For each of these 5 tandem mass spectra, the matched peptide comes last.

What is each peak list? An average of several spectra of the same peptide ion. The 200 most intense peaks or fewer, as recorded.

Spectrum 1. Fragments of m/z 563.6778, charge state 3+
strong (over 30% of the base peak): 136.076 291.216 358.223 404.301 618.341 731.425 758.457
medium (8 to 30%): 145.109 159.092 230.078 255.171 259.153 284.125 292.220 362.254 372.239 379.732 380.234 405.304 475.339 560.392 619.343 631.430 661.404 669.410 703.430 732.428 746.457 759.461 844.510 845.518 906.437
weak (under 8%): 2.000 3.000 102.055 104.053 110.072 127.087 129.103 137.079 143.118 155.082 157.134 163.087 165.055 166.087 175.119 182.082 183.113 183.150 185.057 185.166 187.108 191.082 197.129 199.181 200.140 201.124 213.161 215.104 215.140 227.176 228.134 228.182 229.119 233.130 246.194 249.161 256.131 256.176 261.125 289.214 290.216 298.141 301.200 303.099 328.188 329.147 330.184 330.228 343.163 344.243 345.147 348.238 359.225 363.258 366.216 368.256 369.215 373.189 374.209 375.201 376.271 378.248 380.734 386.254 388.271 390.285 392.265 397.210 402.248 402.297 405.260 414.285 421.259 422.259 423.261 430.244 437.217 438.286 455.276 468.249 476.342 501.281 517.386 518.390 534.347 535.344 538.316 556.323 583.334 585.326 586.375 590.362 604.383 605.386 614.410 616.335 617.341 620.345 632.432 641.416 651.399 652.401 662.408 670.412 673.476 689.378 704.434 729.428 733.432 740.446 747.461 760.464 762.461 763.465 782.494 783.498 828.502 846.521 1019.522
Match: [+144.1021]-NVPYLLVDNIIK[+144.1021], firm, 99%
Modified residues: an iTRAQ 4-plex tag on the N-terminus and an iTRAQ 4-plex tag on K12
Peak labels: 291.216 [y1] | 404.301 [y2] | 136.076 [Imm-Y] | 731.425 [b5] | 618.341 [b4] | 358.223 [b2] | 732.428 [b5 M+1] | 259.153 [b1] | 844.510 [b6] | 619.343 [b4 M+1] | 746.457 [y5] | 405.304 [y2 M+1] | 145.109 [whole tag] | 292.220 [y1 M+1] | 230.078 [internal-DN] | 631.430 [y4] | 845.518 [b6 M+1] | 703.430 [a5] | 517.386 [y3] | 227.176 [internal-LL] | 729.428 [y5-NH3] | 455.276 [b3] | 359.225 [b2 M+1] | 185.166 [internal-LV-CO] | 200.140 [internal-NI-CO] | 747.461 [y5 M+1] | 330.228 [a2] | 329.147 [internal-VDN] | 199.181 [internal-LL-CO] | 343.163 [internal-DNI] | 215.104 [internal-VD] | 137.079 [Imm-Y M+1] | 374.209 [internal-PYL] | 733.432 [b5 M+2] | 213.161 [internal-LV] | 228.134 [internal-NI] | 704.434 [a5 M+1] | 846.521 [b6 M+2] | 261.125 [internal-PY] | 632.432 [y4 M+1] | 828.502 [y6-NH3] | 328.188 [internal-LVD] | 197.129 [internal-VP] | 518.390 [y3 M+1] | 187.108 [internal-VD-CO] | 620.345 [b4 M+2] | 233.130 [internal-PY-CO]

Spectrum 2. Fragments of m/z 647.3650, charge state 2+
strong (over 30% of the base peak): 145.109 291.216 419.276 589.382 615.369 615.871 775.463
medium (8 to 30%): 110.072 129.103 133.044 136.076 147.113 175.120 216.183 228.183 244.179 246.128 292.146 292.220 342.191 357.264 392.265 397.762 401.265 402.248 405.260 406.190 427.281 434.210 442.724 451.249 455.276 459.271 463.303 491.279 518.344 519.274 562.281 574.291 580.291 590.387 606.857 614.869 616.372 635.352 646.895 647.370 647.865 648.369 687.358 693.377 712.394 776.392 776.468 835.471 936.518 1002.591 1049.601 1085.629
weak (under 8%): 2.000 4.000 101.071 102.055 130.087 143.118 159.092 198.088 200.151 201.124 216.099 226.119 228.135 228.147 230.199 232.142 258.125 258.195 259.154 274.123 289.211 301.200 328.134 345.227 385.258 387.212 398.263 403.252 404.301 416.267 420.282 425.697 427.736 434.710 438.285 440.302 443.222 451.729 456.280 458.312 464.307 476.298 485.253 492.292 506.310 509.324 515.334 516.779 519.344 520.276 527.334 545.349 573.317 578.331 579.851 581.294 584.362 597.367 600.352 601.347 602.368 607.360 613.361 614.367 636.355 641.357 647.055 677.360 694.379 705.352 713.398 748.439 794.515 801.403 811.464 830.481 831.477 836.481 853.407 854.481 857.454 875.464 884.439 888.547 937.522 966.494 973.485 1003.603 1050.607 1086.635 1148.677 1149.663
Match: [+144.1021]-M[+15.9949]NLWAVQK[+144.1021], firm, 99%
Modified residues: an iTRAQ 4-plex tag on the N-terminus, oxidation on M1 and an iTRAQ 4-plex tag on K8; Source protein: Adenosine deaminase (ADA, Q8IJA9)
Peak labels: 291.216 [y1] | 145.109 [whole tag] | 615.369 [prec-CH4SO++] | 589.382 [y4] | 615.871 [prec-CH4SO++ M+1] | 775.463 [y5] | 419.276 [y2] | 518.344 [y3] | 455.276 [b3-CH4SO] | 647.370 [prec++] | 402.248 [y2-NH3] | 519.274 [b3] | 342.191 [b2-CH4SO] | 712.394 [b5-CH4SO] | 401.265 [y2-H2O] | 491.279 [a3] | 647.865 [prec++ M+1] | 292.146 [b1] | 406.190 [b2] | 1002.591 [y7] | 616.372 [prec-CH4SO++ M+2] | 776.468 [y5 M+1] | 292.220 [y1 M+1] | 590.387 [y4 M+1] | 648.369 [prec++ M+2] | 776.392 [b5] | 641.357 [b4-CH4SO] | 888.547 [y6] | 811.464 [b6-CH4SO] | 705.352 [b4] | 159.092 [Imm-W] | 713.398 [b5-CH4SO M+1] | 875.464 [b6] | 519.344 [y3 M+1] | 677.360 [a4] | 456.280 [b3-CH4SO M+1] | 101.071 [Imm-Q] | 485.253 [internal-NLWA] | 1003.603 [y7 M+1] | 403.252 [y2-NH3 M+1] | 520.276 [b3 M+1] | 420.282 [y2 M+1] | 857.454 [b6-H2O]

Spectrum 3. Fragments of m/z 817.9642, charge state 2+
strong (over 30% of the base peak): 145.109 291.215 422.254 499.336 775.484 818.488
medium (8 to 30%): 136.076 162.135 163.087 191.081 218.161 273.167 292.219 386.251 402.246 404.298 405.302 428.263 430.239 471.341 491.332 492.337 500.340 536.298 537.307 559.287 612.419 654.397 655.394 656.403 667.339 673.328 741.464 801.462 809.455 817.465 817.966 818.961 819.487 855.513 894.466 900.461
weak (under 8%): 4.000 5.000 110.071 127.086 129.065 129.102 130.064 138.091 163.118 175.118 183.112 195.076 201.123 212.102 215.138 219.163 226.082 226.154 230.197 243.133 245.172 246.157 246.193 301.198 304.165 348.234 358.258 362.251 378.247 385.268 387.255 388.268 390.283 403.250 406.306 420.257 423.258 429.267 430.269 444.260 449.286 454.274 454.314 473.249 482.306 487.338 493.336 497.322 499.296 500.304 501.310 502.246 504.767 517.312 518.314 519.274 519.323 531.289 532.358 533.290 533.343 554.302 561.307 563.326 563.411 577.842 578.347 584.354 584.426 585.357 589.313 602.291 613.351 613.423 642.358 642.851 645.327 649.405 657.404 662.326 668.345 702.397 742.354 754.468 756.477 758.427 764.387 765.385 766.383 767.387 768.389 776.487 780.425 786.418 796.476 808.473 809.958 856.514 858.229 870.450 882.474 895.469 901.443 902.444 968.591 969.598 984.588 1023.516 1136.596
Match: [+144.1021]-QLIIENLMNMK[+144.1021], firm, 99%
Modified residues: an iTRAQ 4-plex tag on the N-terminus and an iTRAQ 4-plex tag on K11
Peak labels: 291.215 [y1] | 499.336 [b3] | 145.109 [whole tag] | 422.254 [y2] | 273.167 [b1] | 667.339 [y4] | 817.966 [prec++] | 536.298 [y3] | 471.341 [a3] | 386.251 [b2] | 612.419 [b4] | 894.466 [y6] | 292.219 [y1 M+1] | 741.464 [b5] | 809.455 [prec-NH3++] | 500.340 [b3 M+1] | 537.307 [y3 M+1] | 855.513 [b6] | 780.425 [y5] | 895.469 [y6 M+1] | 519.274 [y3-NH3] | 1023.516 [y7] | 668.345 [y4 M+1] | 245.172 [a1] | 856.514 [b6 M+1] | 358.258 [a2] | 423.258 [y2 M+1] | 482.306 [b3-NH3] | 809.958 [prec-NH3++ M+1] | 243.133 [internal-IE] | 613.423 [b4 M+1] | 968.591 [b7] | 969.598 [b7 M+1] | 1136.596 [y8] | 387.255 [b2 M+1] | 584.426 [a4] | 215.138 [internal-IE-CO]

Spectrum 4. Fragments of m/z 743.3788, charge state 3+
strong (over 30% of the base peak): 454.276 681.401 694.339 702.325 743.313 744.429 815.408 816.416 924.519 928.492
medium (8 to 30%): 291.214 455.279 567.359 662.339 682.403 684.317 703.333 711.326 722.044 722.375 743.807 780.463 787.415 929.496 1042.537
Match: [+144.1021]-NNNSQLINDM[+15.9949]GSVNIYK[+144.1021], firm, 99%
Modified residues: an iTRAQ 4-plex tag on the N-terminus, oxidation on M10 and an iTRAQ 4-plex tag on K17
Peak labels: 815.408 [b6] | 702.325 [b5] | 454.276 [y2] | 681.401 [y4] | 928.492 [b7] | 924.519 [y7] | 816.416 [b6 M+1] | 291.214 [y1] | 780.463 [y5] | 722.044 [prec-CH4SO+++] | 929.496 [b7 M+1] | 703.333 [b5 M+1] | 682.403 [y4 M+1] | 567.359 [y3] | 722.375 [prec-CH4SO+++ M+1] | 455.279 [y2 M+1] | 684.317 [b5-H2O] | 1042.537 [b8] | 787.415 [a6]

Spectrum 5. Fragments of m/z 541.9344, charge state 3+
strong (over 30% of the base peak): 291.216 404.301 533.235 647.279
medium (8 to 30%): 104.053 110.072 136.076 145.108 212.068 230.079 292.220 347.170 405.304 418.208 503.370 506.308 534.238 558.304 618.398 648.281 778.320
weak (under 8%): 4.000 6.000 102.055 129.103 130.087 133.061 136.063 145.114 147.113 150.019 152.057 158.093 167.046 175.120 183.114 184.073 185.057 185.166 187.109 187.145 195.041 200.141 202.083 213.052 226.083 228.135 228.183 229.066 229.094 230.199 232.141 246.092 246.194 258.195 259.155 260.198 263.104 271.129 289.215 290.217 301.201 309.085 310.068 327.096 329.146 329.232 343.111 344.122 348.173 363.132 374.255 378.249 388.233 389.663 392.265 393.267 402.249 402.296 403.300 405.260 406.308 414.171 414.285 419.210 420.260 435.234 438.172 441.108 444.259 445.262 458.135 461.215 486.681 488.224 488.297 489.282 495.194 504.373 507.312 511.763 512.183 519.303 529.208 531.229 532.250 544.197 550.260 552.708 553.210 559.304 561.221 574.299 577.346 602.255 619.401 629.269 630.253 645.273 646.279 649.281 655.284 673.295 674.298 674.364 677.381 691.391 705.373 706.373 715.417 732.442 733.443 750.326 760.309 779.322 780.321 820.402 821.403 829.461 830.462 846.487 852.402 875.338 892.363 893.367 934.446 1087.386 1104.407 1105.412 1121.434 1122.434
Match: [+144.1021]-SDADNMNNDVIK[+144.1021], firm, 99%
Modified residues: an iTRAQ 4-plex tag on the N-terminus and an iTRAQ 4-plex tag on K12
Peak labels: 291.216 [y1] | 404.301 [y2] | 647.279 [b5] | 533.235 [b4] | 503.370 [y3] | 104.053 [Imm-M] | 648.281 [b5 M+1] | 405.304 [y2 M+1] | 778.320 [b6] | 145.108 [whole tag] | 618.398 [y4] | 347.170 [b2] | 418.208 [b3] | 292.220 [y1 M+1] | 230.079 [internal-DN] | 534.238 [b4 M+1] | 732.442 [y5] | 504.373 [y3 M+1] | 229.094 [internal-NN] | 630.253 [b5-NH3] | 344.122 [internal-NND] | 649.281 [b5 M+2] | 892.363 [b7] | 779.322 [b6 M+1] | 1104.407 [b9-NH3] | 1121.434 [b9] | 619.401 [y4 M+1] | 629.269 [b5-H2O] | 829.461 [y6-NH3] | 750.326 [a6] | 846.487 [y6] | 232.141 [b1] | 202.083 [internal-DN-CO] | 733.443 [y5 M+1] | 329.146 [internal-NDV] | 246.092 [internal-NM] | 715.417 [y5-NH3] | 893.367 [b7 M+1] | 1105.412 [b9-NH3 M+1] | 780.321 [b6 M+2] | 1122.434 [b9 M+1] | 406.308 [y2 M+2] | 875.338 [b7-NH3] | 419.210 [b3 M+1] | 348.173 [b2 M+1] | 760.309 [b6-H2O] | 830.462 [y6-NH3 M+1]

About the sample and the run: The sample under study is from Plasmodium falciparum. The fragments were produced by HCD.